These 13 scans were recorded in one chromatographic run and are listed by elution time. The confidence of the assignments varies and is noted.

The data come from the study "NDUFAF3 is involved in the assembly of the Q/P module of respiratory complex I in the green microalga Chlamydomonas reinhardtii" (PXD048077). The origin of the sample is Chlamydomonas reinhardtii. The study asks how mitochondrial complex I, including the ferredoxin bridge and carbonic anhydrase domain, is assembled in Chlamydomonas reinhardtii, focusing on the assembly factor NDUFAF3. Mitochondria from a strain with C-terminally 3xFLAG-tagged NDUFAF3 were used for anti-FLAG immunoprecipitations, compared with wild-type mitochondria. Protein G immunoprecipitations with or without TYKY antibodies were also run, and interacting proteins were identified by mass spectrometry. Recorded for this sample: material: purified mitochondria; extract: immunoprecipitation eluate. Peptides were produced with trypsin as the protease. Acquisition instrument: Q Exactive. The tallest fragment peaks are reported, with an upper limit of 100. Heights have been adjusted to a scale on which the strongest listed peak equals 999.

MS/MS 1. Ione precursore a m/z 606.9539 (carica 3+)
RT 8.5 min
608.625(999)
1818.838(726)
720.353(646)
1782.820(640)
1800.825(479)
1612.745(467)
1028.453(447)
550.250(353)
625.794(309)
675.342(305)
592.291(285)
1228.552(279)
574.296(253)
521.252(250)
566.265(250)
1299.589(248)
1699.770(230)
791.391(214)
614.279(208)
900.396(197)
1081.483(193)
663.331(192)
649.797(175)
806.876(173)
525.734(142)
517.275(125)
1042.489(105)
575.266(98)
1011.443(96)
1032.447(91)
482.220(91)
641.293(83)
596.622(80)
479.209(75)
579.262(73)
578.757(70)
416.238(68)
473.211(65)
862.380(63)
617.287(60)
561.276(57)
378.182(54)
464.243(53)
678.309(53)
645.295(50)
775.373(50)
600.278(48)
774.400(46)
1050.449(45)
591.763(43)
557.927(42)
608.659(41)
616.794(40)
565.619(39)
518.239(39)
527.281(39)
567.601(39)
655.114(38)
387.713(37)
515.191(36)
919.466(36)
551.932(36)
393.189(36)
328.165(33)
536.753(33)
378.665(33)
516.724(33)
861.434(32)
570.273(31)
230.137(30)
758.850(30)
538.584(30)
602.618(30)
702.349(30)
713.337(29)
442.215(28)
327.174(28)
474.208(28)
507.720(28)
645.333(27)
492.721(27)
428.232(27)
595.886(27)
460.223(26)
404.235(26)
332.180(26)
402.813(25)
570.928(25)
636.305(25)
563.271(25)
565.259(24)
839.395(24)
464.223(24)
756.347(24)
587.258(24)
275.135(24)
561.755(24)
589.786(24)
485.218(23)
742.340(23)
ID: GGRGGAAGGDGSGAAGAAGKEST
Probability correct: 99%
Alternative assignments: none in contention
Bonds covered: 12 of 22
Source protein: Mitochondrial ribosomal protein L28 (CHLRE_13g579150v5, A0A2K3D077)
Residues: 131-153
Assignments:
- y4, 464.243
- y5, 521.252
- y6, 592.291
- y7, 663.331
- y8, 720.353
- y9, 791.391
- y11, 919.466
- y11++, 460.223
- b10, 756.347
- b12, 900.396
- b13++, 479.209
- b14, 1028.453
- b15++, 550.250
- b16++, 578.757
- b17++, 614.279
- b18++, 649.797
- b19++, 678.309
- b20++, 742.340
- b21, 1612.745
- b21++, 806.876
- b22, 1699.770
- y6-NH3, 575.266
- y7-H2O, 645.333
- y8-H2O, 702.349
- b14-NH3, 1011.443
- b15-H2O, 1081.483
- b18-NH3++, 641.293
- p, 1818.838
- b16++ M+1, 579.262

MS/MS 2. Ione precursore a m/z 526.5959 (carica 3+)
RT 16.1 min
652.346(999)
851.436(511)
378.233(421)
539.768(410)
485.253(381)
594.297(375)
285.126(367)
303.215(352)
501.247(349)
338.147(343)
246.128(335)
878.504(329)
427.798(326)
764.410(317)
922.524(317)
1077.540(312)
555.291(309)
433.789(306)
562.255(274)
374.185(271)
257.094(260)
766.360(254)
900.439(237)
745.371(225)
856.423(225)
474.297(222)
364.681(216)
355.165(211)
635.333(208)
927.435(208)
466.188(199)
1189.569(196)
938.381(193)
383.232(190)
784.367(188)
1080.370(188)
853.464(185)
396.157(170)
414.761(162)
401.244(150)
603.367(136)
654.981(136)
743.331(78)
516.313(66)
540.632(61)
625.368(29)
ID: LC[+57.0215]VQPEGAAPAAEHK
Probability correct: 90%
Alternative assignments: none in contention
Bonds covered: 5 of 14
Source protein: Iron transporter Ftr1 (FTR1, Q8LL16)
Residues: 519-533
Assignments:
- y5, 555.291
- y6, 652.346
- y9, 851.436
- y11, 1077.540
- b4, 501.247
- b7, 784.367
- y12-H2O++, 594.297
- b7-H2O, 766.360
- a2, 246.128
- int. AEH, 338.147
- int. QPE, 355.165

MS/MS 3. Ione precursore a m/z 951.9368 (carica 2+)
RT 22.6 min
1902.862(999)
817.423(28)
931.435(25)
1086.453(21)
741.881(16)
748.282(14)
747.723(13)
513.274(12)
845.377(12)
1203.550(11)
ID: [-17.0265]-QRDDMTAAVDVQQSEAR
Probability correct: 60%
Alternative assignments: none of these (prob. 40%)
Assignments:
- y7, 817.423
- b10, 1086.453
- p, 1902.862

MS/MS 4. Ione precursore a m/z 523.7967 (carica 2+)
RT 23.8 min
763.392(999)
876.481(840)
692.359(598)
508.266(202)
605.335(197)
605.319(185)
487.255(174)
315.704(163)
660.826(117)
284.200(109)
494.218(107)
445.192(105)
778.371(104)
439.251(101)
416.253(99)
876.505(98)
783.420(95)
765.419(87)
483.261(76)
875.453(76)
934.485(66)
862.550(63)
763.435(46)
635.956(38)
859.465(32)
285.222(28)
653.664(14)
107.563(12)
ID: AVLASTLTDR
Probability correct: 90%
Alternative assignments: none in contention
Bonds covered: 4 of 9
Source protein: CR042 protein (CHLRE_03g171550v5, Q84X76)
Residues: 93-102
Assignments:
- y5, 605.319
- y6, 692.359
- y7, 763.392
- y8, 876.481
- b3, 284.200
- y4-NH3, 487.255
- y8-NH3, 859.465

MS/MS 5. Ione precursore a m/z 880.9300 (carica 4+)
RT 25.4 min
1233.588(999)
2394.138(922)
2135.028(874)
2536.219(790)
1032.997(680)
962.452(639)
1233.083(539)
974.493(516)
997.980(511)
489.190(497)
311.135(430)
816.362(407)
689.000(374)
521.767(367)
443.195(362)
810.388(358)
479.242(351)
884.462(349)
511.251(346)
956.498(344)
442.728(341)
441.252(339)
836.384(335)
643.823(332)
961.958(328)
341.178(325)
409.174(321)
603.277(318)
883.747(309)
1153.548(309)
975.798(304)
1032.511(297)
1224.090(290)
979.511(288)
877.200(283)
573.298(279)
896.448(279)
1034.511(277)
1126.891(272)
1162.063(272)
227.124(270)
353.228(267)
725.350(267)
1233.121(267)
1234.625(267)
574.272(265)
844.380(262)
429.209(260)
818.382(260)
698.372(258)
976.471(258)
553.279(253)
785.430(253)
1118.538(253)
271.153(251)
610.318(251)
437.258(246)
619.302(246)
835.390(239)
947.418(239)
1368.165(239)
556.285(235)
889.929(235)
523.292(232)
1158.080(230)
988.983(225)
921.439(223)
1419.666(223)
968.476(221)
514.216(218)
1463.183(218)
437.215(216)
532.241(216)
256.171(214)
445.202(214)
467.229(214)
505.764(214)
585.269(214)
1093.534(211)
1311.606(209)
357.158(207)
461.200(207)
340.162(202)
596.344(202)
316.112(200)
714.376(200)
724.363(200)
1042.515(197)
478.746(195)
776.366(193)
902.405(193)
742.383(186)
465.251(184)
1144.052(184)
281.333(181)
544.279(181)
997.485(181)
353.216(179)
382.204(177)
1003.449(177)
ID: AATPAAISSSQAAASTAAASGSAAKAEEKQPEFDEAK
Probability correct: 90%
Alternative assignments: none in contention
Bonds covered: 13 of 36
Source protein: Clp R domain-containing protein (CHLRE_11g467575v5, A0A2K3D7B7)
Residues: 57-93
Assignments:
- y7, 835.390
- y14++, 810.388
- y20++, 1032.511
- y21, 2135.028
- y22++, 1118.538
- y23++, 1162.063
- y24, 2394.138
- y25++, 1233.083
- y26, 2536.219
- y29++, 1419.666
- y30++, 1463.183
- y30+++, 975.798
- y35+++, 1126.891
- b4, 341.178
- b7, 596.344
- y23-NH3++, 1153.548
- y25-H2O++, 1224.090
- b6-H2O, 465.251
- b11-NH3, 968.476
- b25-NH3++, 1042.515
- int. DEA, 316.112
- int. PAAI, 353.216
- y25++ M+1, 1233.588

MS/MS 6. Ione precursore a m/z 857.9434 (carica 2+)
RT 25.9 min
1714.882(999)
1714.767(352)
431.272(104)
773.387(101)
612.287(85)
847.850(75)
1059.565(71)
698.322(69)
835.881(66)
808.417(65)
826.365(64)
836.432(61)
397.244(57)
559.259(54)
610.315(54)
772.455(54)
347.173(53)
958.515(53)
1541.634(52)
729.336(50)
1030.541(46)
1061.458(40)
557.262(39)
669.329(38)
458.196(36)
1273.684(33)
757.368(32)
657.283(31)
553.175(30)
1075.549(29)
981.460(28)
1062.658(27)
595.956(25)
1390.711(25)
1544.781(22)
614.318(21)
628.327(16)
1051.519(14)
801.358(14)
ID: VAGVDDVTGEPLMQRK
Probability correct: 90%
Alternative assignments: none in contention
Bonds covered: 7 of 15
Source protein: adenylate kinase (CHLRE_12g557600v5, A0A2K3D5Q3)
Residues: 174-189
Assignments:
- y3, 431.272
- y6, 772.455
- y8, 958.515
- y9, 1059.565
- y14, 1544.781
- y15++, 808.417
- b6, 557.262
- b8, 757.368
- y11-H2O++, 628.327
- p, 1714.882

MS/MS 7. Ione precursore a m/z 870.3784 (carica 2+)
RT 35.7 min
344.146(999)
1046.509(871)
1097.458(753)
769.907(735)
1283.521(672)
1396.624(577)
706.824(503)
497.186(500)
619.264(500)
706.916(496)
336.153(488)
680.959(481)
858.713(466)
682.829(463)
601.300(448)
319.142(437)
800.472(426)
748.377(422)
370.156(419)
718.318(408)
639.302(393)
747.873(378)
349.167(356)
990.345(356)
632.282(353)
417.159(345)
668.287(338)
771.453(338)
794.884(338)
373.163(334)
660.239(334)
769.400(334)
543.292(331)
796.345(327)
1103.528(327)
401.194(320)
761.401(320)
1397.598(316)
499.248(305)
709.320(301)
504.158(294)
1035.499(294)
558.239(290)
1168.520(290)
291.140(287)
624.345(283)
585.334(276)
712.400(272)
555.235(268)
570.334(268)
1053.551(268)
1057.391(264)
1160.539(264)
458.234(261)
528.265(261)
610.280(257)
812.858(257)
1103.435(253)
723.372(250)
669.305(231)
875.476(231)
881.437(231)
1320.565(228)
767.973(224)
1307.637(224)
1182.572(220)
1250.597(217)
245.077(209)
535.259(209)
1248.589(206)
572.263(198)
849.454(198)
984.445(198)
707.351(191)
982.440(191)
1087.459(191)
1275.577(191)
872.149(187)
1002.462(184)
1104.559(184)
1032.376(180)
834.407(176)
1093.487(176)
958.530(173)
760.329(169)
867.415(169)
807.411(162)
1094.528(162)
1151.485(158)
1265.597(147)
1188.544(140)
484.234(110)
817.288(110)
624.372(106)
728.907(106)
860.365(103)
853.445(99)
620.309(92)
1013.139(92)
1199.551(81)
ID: DEVIDADDSLEEDFK
Probability correct: 90%
Alternative assignments: none in contention
Bonds covered: 8 of 14
Source protein: ATP synthase subunit beta, mitochondrial (ATP2, P38482)
Residues: 537-551
Assignments:
- y7, 867.415
- y8, 982.440
- y9, 1097.458
- y10, 1168.520
- y11, 1283.521
- y12, 1396.624
- y14++, 812.858
- b2, 245.077
- b3, 344.146
- b5, 572.263
- y10-NH3, 1151.485

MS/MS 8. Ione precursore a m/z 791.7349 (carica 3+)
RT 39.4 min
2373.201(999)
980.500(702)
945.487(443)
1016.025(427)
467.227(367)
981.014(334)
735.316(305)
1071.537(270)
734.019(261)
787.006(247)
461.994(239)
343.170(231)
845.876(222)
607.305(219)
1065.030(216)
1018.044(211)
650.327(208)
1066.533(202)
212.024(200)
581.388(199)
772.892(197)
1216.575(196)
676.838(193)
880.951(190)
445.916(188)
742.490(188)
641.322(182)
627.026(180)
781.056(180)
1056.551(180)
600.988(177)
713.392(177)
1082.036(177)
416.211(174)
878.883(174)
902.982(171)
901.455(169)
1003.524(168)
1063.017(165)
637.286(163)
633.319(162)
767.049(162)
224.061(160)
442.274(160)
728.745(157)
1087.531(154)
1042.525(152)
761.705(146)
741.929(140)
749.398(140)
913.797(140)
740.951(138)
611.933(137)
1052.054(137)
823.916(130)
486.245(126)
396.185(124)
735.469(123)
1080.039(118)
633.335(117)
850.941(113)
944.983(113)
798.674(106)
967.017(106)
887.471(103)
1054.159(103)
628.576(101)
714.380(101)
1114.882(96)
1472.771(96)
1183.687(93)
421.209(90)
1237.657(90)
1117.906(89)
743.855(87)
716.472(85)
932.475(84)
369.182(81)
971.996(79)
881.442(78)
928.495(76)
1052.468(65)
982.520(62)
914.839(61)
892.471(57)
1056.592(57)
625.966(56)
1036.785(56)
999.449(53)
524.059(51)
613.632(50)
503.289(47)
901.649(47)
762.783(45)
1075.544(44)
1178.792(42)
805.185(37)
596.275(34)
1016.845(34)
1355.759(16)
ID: EAAAAASTGVEAAKAAAEAVTAAGDAK
Probability correct: 90%
Alternative assignments: none in contention
Bonds covered: 10 of 26
Source protein: Uncharacterized protein (CHLRE_24g755497v5, A0A2K3CN34)
Residues: 187-213
Assignments:
- y7, 633.319
- y10, 932.475
- y11, 1003.524
- y17++, 772.892
- y19++, 850.941
- y20++, 901.455
- y21++, 944.983
- y22++, 980.500
- y23++, 1016.025
- b15++, 650.327
- y8-H2O, 714.380
- y12-H2O, 1056.551
- y20-H2O++, 892.471
- y22-NH3++, 971.996
- y24-H2O++, 1042.525
- b5-H2O, 396.185
- b6-H2O, 467.227
- b15-H2O++, 641.322
- b16-H2O++, 676.838

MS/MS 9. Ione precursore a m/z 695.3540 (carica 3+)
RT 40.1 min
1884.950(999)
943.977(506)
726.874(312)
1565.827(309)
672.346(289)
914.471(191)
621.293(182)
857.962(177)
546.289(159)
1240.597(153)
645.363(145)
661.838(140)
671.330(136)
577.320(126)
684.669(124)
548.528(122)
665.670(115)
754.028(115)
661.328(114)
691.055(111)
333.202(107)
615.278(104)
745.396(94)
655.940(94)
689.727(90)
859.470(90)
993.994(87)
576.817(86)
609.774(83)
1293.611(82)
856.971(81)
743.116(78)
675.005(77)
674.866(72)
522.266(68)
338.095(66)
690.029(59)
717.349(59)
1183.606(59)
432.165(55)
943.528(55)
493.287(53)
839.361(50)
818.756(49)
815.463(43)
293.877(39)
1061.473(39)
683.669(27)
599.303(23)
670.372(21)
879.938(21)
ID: AQGDFLLVGLHTDEDVQAR
Probability correct: 90%
Alternative assignments: none in contention
Bonds covered: 7 of 18
Source protein: ethanolamine-phosphate cytidylyltransferase (ECT, Q84JV7)
Residues: 300-318
Assignments:
- y6, 717.349
- y11, 1240.597
- y13++, 726.874
- y14, 1565.827
- y16++, 914.471
- y17, 1884.950
- b7, 745.396
- y12-H2O++, 661.328
- b6-NH3, 615.278

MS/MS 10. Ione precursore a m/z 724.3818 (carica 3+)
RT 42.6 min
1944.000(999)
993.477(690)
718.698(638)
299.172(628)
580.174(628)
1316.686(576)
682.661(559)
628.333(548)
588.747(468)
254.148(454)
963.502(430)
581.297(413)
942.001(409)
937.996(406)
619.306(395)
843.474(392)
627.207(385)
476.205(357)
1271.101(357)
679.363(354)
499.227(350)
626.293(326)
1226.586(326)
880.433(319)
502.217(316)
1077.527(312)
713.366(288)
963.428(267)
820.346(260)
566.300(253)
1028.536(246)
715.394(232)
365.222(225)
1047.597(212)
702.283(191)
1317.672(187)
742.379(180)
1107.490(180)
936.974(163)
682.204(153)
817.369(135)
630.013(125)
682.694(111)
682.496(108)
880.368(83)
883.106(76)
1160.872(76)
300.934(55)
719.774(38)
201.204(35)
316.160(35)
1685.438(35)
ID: VQALNTDIPIILAC[+57.0215]C[+57.0215]KADR
Probability correct: 90%
Alternative assignments: none in contention
Bonds covered: 7 of 18
Source protein: EF-hand domain-containing protein (CHLRE_08g375200v5, A0A2K3DHN4)
Residues: 103-121
Assignments:
- y7, 880.368
- y8, 993.477
- y11, 1316.686
- y12++, 715.394
- y15++, 880.433
- y16++, 936.974
- y17, 1944.000
- b3, 299.172
- b7, 742.379
- y17-H2O++, 963.502
- b10-H2O, 1047.597
- p-NH3+++, 718.698

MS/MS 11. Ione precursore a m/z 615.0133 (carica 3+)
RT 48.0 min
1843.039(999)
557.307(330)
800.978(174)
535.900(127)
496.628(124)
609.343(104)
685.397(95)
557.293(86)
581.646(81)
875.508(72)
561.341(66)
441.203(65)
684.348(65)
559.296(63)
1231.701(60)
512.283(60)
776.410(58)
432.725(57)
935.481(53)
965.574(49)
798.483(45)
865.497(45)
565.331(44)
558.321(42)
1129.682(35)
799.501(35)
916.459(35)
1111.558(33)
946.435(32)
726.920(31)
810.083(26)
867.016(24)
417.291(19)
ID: [+42.0106]-AELEKTFALIKPDAVR
Probability correct: 90%
Alternative assignments: none in contention
Bonds covered: 7 of 15
Source protein: Nucleoside diphosphate kinase 6 (CHLRE_16g654300v5, Q69B19)
Residues: 2-17
Assignments:
- y5, 557.307
- y6, 685.397
- y7, 798.483
- y10, 1129.682
- y10++, 565.331
- y13+++, 496.628
- y14++, 800.978
- y15++, 865.497
- y9-NH3, 965.574
- b14-H2O++, 776.410
- p-NH3+++, 609.343
- p, 1843.039

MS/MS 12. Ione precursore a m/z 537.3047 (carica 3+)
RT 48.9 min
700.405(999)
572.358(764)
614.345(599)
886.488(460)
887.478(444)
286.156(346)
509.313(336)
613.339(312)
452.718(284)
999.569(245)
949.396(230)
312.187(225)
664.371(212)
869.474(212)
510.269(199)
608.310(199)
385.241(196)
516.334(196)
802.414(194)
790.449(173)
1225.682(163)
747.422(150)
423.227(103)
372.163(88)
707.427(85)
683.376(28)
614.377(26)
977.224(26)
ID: AVLTPEIWQGVLQR
Probability correct: 90%
Alternative assignments: none in contention
Bonds covered: 5 of 13
Source protein: AAA+ ATPase domain-containing protein (CHLRE_03g144967v5, A0A2K3DV76)
Residues: 577-590
Assignments:
- y5, 572.358
- y6, 700.405
- y7, 886.488
- y8, 999.569
- y10, 1225.682
- y10++, 613.339
- b4, 385.241
- y2-NH3, 286.156
- y6-NH3, 683.376
- y7-NH3, 869.474
- int. WQG, 372.163

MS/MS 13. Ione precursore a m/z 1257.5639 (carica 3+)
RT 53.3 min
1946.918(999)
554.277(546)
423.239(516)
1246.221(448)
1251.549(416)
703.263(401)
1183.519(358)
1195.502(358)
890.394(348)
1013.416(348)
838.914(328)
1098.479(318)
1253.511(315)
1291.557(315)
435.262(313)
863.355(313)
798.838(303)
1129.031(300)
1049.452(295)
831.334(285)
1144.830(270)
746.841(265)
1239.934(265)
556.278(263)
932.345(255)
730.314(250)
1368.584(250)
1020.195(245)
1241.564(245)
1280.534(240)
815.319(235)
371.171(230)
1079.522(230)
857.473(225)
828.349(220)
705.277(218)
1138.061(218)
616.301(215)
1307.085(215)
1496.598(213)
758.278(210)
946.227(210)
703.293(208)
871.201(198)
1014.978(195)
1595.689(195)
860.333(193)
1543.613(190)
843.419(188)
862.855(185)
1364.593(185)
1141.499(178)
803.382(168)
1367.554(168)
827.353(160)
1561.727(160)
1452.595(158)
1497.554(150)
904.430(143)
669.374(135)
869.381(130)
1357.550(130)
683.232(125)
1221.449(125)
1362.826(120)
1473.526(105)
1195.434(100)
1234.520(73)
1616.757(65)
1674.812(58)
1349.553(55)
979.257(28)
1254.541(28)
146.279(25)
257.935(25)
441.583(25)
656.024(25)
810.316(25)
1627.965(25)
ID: [-17.0265]-QLVGVC[+57.0215]YTEEEAKALAAETEVEDGPNDEGEMFTR
Probability correct: 90%
Alternative assignments: none in contention
Bonds covered: 14 of 33
Source protein: Cytochrome c1 (cyc1, Q9FQ96)
Residues: 123-156
Assignments:
- y3, 423.239
- y4, 554.277
- y7, 869.381
- y10, 1195.502
- y12, 1367.554
- y13, 1496.598
- y14, 1595.689
- y15++, 862.855
- y18++, 1013.416
- b7, 803.382
- b8, 904.430
- b11, 1291.557
- b14, 1561.727
- b15, 1674.812
- b21++, 1138.061
- y11-H2O, 1234.520
- y12-H2O, 1349.553
- b19-H2O++, 1014.978
- b20-H2O++, 1079.522
- b21-H2O++, 1129.031
- p-H2O+++, 1251.549
- y15++ M+1, 863.355